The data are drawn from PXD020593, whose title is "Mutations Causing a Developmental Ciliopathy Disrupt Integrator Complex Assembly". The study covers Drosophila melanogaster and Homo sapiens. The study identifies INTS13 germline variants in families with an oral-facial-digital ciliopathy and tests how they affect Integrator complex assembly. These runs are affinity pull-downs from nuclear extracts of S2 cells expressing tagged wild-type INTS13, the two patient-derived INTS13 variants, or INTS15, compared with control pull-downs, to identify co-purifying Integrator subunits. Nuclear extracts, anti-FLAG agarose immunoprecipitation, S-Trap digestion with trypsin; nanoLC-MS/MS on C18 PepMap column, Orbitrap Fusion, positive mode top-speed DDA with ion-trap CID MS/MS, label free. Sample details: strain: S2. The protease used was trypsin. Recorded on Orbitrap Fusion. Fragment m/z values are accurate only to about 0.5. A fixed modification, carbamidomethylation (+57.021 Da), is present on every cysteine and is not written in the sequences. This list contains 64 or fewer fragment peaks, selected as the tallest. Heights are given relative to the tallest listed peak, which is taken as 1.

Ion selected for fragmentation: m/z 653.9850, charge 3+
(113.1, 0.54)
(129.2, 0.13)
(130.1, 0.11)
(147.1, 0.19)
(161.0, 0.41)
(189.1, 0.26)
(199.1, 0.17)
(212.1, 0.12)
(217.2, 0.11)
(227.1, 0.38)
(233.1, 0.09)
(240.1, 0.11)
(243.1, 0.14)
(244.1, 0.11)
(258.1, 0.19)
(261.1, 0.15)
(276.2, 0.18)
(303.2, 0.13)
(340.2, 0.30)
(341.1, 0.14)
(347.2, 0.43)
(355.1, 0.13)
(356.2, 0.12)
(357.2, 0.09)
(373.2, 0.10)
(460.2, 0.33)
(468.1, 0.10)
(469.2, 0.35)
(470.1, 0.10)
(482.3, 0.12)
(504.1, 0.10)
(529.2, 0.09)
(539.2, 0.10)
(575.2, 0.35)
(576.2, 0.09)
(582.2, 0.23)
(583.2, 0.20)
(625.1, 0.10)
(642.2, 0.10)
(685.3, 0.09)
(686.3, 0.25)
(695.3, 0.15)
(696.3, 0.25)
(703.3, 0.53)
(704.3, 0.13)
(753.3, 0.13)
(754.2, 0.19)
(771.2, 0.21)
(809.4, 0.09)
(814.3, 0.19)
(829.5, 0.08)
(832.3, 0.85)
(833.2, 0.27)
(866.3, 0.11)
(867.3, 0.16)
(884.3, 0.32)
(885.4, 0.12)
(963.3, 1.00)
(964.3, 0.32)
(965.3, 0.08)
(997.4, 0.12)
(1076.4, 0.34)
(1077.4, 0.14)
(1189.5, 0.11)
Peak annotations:
147.1	y1
161.0	a2
189.1	b2
258.1	y2-18
276.2	y2
303.2	b3
347.2	y3
460.2	y4
482.3	y8(2+)
529.2	b5
539.2	y9(2+)
575.2	y5
576.2	y5 13C
642.2	b6
685.3	y6-18
686.3	y6-17
703.3	y6
704.3	y6 13C
753.3	b7-18
754.2	b7-17
771.2	b7
814.3	y7-18
829.5	y14(2+)
832.3	y7
833.2	y7 13C
866.3	b8-18
884.3	b8
885.4	b8 13C
963.3	y8
964.3	y8 13C
997.4	b9
1076.4	y9
1077.4	y9 13C
1189.5	y10
Top hit: GMNPELELLMEQDLAEK
Confidence: 99%
Alternative assignments: n/a
PTMs: none
Monoisotopic mass: 1958.9329 Da
Intensity explained: 63%
Backbone bonds with an ion: 14 of 16
Measured neutral mass: 1958.933 Da
Order taken from the database: G1-M2, P4-E5